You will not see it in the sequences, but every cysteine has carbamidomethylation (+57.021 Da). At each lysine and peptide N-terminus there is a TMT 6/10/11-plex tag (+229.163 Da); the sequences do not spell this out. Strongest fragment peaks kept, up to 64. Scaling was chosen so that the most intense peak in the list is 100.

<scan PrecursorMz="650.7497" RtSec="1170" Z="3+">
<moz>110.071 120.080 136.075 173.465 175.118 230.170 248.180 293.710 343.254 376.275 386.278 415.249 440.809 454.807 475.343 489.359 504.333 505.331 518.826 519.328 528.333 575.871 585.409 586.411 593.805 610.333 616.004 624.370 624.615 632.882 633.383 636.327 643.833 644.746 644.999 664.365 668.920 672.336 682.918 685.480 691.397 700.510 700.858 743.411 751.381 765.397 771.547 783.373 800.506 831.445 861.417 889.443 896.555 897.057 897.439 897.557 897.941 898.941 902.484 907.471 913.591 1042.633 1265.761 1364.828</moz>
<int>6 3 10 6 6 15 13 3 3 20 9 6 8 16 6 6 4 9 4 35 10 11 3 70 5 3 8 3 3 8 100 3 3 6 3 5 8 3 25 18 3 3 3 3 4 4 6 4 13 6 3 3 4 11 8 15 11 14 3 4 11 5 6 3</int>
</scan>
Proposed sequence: KLAHELDVPLK
ID confidence: 0.99
Close rivals: none in contention
Modifications: only the fixed ones
Chemical formula: C82[13C]12H159N18[15N]3O22
Precursor mass error: -0.5 ppm
Intensity explained: 62%
Bonds covered: 9 of 10
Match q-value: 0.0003
Labelled peaks:
110.071  imm. H
230.170  tag ion
293.710  y3(2+)
376.275  y1
386.278  b3(2+)
454.807  b4(2+)
489.359  y2
519.328  b5(2+)
575.871  b6(2+)
586.411  y3
633.383  b7(2+)
644.746  precursor-H2O(3+)
682.918  b8(2+)
685.480  y4
700.510  b2
771.547  b3
800.506  y5
896.555  y6-NH3
913.591  y6
1042.633  y7
1265.761  b7
1364.828  b8

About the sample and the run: The biological material was derived from Thermochaetoides thermophila. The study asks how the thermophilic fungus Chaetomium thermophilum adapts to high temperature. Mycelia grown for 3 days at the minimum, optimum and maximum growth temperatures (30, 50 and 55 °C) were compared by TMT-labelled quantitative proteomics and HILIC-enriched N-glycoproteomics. Recorded for this sample: strain: CGMCC 3.17990; material: mycelium; medium: CCM medium; time: 3 days growth; temperature: 30, 50 and 55 °C mixed in one TMT set; fraction: 11. For digestion, trypsin was used. Mass spectrometer Q Exactive Plus, fragmentation HCD.